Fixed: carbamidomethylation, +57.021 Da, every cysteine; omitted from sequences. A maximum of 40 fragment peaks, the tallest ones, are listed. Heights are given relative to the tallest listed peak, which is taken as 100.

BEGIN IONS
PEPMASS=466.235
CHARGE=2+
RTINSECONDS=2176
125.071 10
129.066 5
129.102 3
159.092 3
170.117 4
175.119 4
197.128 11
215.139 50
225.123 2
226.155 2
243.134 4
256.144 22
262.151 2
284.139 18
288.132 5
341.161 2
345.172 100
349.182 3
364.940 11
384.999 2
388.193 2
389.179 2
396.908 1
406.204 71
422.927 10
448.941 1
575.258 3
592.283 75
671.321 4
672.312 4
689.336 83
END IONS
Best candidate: EIPWGSSR 99%
Elemental formula: C41H62N12O13; Explained intensity: 89%; Backbone bonds with an ion: 6 of 7; Protein: Signal-transducing adaptor protein 2 (STAP2, Q9UGK3); Organism: Homo sapiens
Marked peaks: 159.092 is imm. W | 175.119 is y1 | 215.139 is a2 | 225.123 is b2-H2O | 243.134 is b2 | 256.144 is internal-PW-CO | 262.151 is y2 | 284.139 is internal-PW | 288.132 is y5-NH3^2 | 341.161 is internal-PWG | 345.172 is y6^2 | 349.182 is y3 | 388.193 is y4-H2O | 389.179 is y4-NH3 | 406.204 is y4 | 575.258 is y5-NH3 | 592.283 is y5 | 671.321 is y6-H2O | 672.312 is y6-NH3 | 689.336 is y6

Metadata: Organism(s): Homo sapiens. Fragmentation: HCD.